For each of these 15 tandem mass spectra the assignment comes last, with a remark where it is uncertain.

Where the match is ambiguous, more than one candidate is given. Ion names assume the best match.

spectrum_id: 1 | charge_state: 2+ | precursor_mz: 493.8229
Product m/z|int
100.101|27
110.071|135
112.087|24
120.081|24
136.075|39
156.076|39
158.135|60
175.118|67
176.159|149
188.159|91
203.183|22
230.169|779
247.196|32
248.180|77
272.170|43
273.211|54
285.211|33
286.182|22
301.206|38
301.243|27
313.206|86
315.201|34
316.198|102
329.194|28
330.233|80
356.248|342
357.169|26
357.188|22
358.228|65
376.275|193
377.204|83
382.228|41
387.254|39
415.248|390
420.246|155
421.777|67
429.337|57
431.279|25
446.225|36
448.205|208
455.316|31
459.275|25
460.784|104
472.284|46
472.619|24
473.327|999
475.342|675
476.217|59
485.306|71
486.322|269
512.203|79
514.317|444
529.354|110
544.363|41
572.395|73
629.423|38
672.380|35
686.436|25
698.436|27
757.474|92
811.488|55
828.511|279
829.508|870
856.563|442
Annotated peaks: nothing assigned
Sequences that fit: no confident match

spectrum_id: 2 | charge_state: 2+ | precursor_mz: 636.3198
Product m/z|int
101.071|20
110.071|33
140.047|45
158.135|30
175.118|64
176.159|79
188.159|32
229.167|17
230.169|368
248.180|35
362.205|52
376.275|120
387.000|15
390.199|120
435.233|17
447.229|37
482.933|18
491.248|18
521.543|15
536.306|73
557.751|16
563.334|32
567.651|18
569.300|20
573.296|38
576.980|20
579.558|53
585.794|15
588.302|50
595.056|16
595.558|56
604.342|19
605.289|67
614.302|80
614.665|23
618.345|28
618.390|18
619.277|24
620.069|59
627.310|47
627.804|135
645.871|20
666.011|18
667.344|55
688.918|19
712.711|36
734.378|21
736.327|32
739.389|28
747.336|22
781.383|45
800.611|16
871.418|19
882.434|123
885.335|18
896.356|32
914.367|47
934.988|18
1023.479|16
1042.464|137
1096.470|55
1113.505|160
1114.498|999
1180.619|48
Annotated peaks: nothing assigned
Sequences that fit: no reliable match

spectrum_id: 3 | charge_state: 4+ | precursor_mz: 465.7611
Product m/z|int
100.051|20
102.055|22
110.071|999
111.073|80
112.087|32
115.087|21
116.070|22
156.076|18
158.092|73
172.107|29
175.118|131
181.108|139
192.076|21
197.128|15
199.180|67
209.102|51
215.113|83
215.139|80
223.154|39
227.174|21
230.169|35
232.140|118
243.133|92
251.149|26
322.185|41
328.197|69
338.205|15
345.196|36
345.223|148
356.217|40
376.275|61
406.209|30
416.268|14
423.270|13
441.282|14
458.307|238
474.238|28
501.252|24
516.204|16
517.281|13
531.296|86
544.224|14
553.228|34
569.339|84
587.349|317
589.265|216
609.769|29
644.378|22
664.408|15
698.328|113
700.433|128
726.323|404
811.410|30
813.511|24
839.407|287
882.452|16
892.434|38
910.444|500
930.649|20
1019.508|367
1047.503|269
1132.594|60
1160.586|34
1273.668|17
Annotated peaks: 175.118: y1, 232.140: y2, 345.223: y3, 458.307: y4, 587.349: y5, 700.433: y6, 813.511: y7, 345.196: b1, 474.238: b2, 589.265: b3, 726.323: b4, 839.407: b5, 910.444: b6, 1047.503: b7, 1160.586: b8, 1273.668: b9, 158.092: y1-NH3, 215.113: y2-NH3, 328.197: y3-NH3, 441.282: y4-NH3, 569.339: y5-H2O, 892.434: b6-H2O, 698.328: a4, 811.410: a5, 882.452: a6, 1019.508: a7, 1132.594: a8, 181.108: internal-AH-CO, 199.180: internal-II-CO, 209.102: internal-AH, 215.139: internal-IE-CO, 223.154: internal-HL-CO, 227.174: internal-II, 243.133: internal-IE, 251.149: internal-HL, 322.185: internal-HLA, 338.205: internal-IIE-H2O, 356.217: internal-IIE, 102.055: imm E, 110.071: imm H, 112.087: imm R-NH3, 230.169: tag ion, 111.073: imm H M+1
Sequences that fit:
1. (+229.16)-DEDHLAHIIELLGR [high]
Chemical formula: C79[13C]4H135N22[15N]O25
Precursor mass error: +2.6 ppm

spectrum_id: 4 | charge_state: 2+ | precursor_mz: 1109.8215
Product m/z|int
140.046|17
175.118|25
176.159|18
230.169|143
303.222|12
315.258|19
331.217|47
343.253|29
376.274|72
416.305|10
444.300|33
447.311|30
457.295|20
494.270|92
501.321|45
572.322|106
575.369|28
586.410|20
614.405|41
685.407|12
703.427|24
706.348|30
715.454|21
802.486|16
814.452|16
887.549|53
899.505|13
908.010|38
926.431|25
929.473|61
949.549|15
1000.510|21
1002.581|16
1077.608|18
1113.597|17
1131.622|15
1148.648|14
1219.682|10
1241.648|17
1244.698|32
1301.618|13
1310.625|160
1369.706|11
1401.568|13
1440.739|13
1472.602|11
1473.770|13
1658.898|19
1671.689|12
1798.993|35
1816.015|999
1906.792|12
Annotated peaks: nothing assigned
Sequences that fit: unassigned

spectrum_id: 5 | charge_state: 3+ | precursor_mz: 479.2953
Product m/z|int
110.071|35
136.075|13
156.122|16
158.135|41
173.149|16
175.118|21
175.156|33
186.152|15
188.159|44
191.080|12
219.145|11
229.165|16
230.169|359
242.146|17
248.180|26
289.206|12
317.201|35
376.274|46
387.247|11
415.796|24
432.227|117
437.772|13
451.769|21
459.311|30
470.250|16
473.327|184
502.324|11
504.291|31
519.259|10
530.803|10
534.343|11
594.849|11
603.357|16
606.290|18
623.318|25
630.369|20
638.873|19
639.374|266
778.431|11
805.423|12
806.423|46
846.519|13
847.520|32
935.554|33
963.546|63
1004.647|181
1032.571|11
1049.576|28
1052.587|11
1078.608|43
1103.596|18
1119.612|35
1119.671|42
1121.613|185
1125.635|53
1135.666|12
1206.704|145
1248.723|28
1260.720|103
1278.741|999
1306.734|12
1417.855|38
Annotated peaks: 376.274: y1, 473.327: y2, 459.311: y4++, 1004.647: y5, 432.227: b2, 519.259: b3, 963.546: b5, 530.803: b6++, 317.201: a1, 935.554: a5, 230.169: tag ion
Sequences that fit:
1. (+229.16)-DSSK(+229.16)SPK(+229.16) [very low]

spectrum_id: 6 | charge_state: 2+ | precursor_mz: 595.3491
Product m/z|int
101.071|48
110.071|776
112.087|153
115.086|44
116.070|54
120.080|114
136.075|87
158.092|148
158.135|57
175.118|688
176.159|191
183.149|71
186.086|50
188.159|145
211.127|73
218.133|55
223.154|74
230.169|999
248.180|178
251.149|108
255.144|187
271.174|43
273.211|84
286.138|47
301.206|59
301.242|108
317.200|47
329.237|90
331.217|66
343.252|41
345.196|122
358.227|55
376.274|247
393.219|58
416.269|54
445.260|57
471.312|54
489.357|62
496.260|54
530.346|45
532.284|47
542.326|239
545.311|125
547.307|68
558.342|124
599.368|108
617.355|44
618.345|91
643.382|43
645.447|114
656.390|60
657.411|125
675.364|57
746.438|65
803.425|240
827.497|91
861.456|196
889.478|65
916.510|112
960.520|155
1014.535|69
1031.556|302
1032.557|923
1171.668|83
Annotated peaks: 175.118: y1, 643.382: y6, 861.456: y8, 329.237: b1, 416.269: b2, 547.307: b3, 618.345: b4, 675.364: b5, 803.425: b6, 916.510: b7, 158.092: y1-NH3, 301.242: a1, 101.071: imm Q, 112.087: imm R-NH3, 230.169: tag ion
Sequences that fit:
1. (+229.16)-VSMAGQLVR [fairly high]
Chemical formula: C48[13C]4H93N14[15N]O14S
Precursor mass error: -1.3 ppm

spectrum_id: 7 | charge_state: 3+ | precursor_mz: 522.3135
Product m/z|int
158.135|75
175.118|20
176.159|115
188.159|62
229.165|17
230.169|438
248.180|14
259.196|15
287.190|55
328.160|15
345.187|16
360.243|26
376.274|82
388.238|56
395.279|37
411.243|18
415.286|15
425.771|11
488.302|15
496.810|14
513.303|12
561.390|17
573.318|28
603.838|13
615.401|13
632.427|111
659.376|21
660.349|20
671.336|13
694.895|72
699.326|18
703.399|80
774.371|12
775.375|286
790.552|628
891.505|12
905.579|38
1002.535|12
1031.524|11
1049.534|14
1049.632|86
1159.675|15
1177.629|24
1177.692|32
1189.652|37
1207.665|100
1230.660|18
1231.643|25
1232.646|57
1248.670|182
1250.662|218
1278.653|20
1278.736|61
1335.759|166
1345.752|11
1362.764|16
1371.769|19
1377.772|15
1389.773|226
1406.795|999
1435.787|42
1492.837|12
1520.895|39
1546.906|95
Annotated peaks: nothing assigned
Sequences that fit: unassigned

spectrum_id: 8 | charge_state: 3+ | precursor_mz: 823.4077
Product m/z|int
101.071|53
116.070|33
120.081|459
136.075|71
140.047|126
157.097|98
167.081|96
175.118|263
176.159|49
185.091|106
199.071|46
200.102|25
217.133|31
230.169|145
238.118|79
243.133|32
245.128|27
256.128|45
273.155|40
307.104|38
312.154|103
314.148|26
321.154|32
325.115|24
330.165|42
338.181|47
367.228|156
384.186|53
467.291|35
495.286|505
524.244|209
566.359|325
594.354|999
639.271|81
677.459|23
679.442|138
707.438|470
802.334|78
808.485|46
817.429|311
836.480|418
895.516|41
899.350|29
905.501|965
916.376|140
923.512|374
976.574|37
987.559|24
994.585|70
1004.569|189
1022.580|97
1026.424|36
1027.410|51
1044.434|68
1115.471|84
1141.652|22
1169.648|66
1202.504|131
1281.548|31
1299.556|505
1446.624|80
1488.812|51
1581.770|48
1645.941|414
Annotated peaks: 175.118: y1, 338.181: y2, 524.244: y4, 639.271: y5, 802.334: y6, 916.376: y7, 1044.434: y8, 1115.471: y9, 1202.504: y10, 1299.556: y11, 1446.624: y12, 367.228: b1, 495.286: b2, 594.354: b3, 707.438: b4, 836.480: b5, 923.512: b6, 1022.580: b7, 1169.648: b8, 321.154: y2-NH3, 899.350: y7-NH3, 1026.424: y8-H2O, 1027.410: y8-NH3, 1281.548: y11-H2O, 905.501: b6-H2O, 1004.569: b7-H2O, 467.291: a2, 566.359: a3, 679.442: a4, 808.485: a5, 895.516: a6, 994.585: a7, 1141.652: a8, 157.097: internal-PS-CO, 167.081: internal-PS-H2O, 185.091: internal-PS, 200.102: internal-AQ, 217.133: internal-FP-CO, 238.118: internal-PSA-H2O, 243.133: internal-IE, 245.128: internal-FP, 256.128: internal-PSA, 312.154: internal-IES-H2O, 330.165: internal-IES, 384.186: internal-PSAQ, 101.071: imm Q, 120.081: imm F, 136.075: imm Y, 230.169: tag ion
Sequences that fit:
1. (+229.16)-HQVIESVFPSAQNYDDAYR [high]
Chemical formula: C107[13C]4H163N28[15N]O35
Precursor mass error: +1.7 ppm

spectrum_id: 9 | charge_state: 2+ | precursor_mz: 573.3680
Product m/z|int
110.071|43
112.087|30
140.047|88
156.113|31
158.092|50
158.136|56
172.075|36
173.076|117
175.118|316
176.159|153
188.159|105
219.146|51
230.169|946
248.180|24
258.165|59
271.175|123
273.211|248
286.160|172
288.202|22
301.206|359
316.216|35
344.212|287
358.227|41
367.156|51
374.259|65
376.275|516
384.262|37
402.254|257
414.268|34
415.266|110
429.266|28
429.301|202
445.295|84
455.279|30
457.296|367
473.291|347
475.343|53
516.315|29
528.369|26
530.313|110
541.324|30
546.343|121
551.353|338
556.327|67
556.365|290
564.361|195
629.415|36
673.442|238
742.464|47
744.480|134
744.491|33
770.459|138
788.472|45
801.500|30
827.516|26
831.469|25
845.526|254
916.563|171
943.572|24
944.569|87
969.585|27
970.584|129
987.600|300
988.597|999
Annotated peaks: 376.275: y1, 475.343: y2, 673.442: y4, 744.480: y5, 845.526: y6, 301.206: b1, 402.254: b2, 473.291: b3, 770.459: b6, 827.516: y6-H2O, 455.279: b3-H2O, 556.327: b4-H2O, 273.211: a1, 374.259: a2, 445.295: a3, 742.464: a6, 564.361: p-H2O++, 230.169: tag ion
Sequences that fit:
1. (+229.16)-ATATPVK(+229.16) [low]

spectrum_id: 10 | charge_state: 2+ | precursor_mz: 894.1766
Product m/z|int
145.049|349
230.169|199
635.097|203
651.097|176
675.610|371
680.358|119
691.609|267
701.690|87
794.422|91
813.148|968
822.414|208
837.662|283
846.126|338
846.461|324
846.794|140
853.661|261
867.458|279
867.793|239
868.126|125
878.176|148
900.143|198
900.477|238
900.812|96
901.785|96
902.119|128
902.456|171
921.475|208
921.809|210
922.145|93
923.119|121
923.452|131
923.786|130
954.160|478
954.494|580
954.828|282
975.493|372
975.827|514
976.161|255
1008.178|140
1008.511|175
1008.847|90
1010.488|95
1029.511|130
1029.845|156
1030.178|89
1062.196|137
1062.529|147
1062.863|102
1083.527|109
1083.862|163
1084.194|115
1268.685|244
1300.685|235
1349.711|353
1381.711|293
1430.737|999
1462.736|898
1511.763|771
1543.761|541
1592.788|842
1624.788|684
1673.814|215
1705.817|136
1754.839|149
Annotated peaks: nothing assigned
Sequences that fit: unassigned

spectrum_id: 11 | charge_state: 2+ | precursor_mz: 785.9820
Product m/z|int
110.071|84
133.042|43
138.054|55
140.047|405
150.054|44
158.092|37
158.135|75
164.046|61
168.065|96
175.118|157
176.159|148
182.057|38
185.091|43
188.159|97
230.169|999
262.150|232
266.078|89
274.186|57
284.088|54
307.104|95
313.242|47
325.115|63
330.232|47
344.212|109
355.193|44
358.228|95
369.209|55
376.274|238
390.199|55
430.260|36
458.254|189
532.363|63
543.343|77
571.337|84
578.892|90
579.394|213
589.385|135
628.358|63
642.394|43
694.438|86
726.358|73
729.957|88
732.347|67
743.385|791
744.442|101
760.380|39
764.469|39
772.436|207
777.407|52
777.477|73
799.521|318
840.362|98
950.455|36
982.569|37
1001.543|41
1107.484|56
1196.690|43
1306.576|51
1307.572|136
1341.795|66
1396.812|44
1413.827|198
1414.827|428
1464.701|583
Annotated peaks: 376.274: y1, 532.363: y3, 589.385: y4, 799.521: y6, 578.892: y7++, 185.091: b2, 772.436: b5, 982.569: b7, 744.442: a5, 230.169: tag ion
Sequences that fit:
1. (+42.01)-AATEK(+229.16)PLGGVK(+229.16) [fairly high]
Chemical formula: C65[13C]8H125N15[15N]2O20
Precursor mass error: -0.1 ppm

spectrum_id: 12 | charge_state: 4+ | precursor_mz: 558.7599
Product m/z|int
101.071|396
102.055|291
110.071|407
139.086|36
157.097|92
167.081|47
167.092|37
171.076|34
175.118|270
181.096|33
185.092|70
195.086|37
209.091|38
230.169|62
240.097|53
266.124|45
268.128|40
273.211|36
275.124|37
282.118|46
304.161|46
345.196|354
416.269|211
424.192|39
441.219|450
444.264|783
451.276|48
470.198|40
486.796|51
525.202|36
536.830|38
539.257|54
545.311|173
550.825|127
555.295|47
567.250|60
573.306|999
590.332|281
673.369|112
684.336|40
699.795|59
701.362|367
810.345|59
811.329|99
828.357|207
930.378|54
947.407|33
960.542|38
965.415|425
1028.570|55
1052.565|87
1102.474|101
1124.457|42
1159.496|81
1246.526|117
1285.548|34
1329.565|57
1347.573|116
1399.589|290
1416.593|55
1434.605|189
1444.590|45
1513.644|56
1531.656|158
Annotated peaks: 175.118: y1, 304.161: y2, 441.219: y3, 828.357: y7, 965.415: y8, 1102.474: y9, 1159.496: y10, 1246.526: y11, 1347.573: y12, 1434.605: y13, 1531.656: y14, 345.196: b1, 444.264: b2, 573.306: b3, 701.362: b4, 424.192: y3-NH3, 810.345: y7-H2O, 811.329: y7-NH3, 947.407: y8-H2O, 1329.565: y12-H2O, 1416.593: y13-H2O, 1513.644: y14-H2O, 555.295: b3-H2O, 684.336: b4-NH3, 416.269: a2, 545.311: a3, 673.369: a4, 157.097: internal-PS-CO, 167.081: internal-PS-H2O, 167.092: internal-GH-CO, 185.092: internal-PS, 195.086: internal-GH, 266.124: internal-HQ, 275.124: internal-HH, 282.118: internal-SGH, 567.250: internal-PSTSGH, 101.071: imm Q, 102.055: imm E, 110.071: imm H, 230.169: tag ion
Sequences that fit:
1. (+229.16)-DVEQPSTSGHHQGSDHER [high]
Chemical formula: C87[13C]4H139N30[15N]O35
Precursor mass error: -2.2 ppm

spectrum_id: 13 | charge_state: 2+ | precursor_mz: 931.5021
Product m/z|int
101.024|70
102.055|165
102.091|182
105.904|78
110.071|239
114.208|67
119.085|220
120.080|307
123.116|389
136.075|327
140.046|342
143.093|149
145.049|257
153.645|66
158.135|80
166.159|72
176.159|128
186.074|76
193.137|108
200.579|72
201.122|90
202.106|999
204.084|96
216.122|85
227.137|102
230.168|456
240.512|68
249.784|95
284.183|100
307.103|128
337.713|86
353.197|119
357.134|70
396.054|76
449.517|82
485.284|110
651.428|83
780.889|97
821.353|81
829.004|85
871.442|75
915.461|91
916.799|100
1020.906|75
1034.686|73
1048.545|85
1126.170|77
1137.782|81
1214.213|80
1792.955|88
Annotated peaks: nothing assigned
Sequences that fit: not identified

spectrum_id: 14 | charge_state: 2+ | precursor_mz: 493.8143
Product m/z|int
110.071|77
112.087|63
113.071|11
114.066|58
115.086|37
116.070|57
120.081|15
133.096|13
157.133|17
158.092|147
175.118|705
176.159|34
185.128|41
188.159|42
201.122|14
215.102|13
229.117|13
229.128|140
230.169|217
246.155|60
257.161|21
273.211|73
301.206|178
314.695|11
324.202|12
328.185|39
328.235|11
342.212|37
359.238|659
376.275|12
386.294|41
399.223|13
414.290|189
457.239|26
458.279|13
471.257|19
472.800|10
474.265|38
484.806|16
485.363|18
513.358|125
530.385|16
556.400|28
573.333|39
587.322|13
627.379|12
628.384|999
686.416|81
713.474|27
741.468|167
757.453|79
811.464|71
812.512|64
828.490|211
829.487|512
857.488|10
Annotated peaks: 175.118: y1, 246.155: y2, 359.238: y3, 474.265: y4, 573.333: y5, 686.416: y6, 301.206: b1, 414.290: b2, 513.358: b3, 628.384: b4, 741.468: b5, 812.512: b6, 158.092: y1-NH3, 229.128: y2-NH3, 342.212: y3-NH3, 457.239: y4-NH3, 273.211: a1, 386.294: a2, 485.363: a3, 713.474: a5, 484.806: p-H2O++, 157.133: internal-IA-CO, 185.128: internal-IA, 201.122: internal-DI-CO, 215.102: internal-VD, 229.117: internal-DI, 328.185: internal-LVD, 399.223: internal-VDIA, 112.087: imm R-NH3, 230.169: tag ion
Sequences that fit:
1. (+229.16)-ALVDIAR [fairly high]
Chemical formula: C41[13C]4H80N11[15N]O12
Precursor mass error: +1.7 ppm

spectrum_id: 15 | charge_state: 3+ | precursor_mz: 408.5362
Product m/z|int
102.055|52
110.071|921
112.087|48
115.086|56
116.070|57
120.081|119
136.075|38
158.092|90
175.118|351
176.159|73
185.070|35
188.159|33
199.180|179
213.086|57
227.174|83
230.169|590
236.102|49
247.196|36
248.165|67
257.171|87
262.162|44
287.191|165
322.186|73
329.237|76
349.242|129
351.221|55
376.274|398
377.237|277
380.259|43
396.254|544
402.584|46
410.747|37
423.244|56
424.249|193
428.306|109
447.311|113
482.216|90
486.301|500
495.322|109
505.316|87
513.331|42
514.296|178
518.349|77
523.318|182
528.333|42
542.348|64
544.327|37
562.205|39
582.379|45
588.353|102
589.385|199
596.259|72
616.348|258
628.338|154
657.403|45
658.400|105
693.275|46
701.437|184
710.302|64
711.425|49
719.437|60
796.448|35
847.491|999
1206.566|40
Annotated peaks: 175.118: y1, 322.186: y2, 482.216: y3, 596.259: y4, 710.302: y5, 377.237: b1, 514.296: b2, 628.338: b3, 158.092: y1-NH3, 693.275: y5-NH3, 349.242: a1, 486.301: a2, 110.071: imm H, 112.087: imm R-NH3, 120.081: imm F, 230.169: tag ion
Sequences that fit:
1. (+229.16)-FHNNC(+57.02)FR [fairly high]
Chemical formula: C51[13C]4H79N16[15N]O13S
Precursor mass error: -0.1 ppm

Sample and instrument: In terms of species, the sample is from Nematostella vectensis. Peptides were produced with trypsin as the protease. The measurements were made on Q Exactive.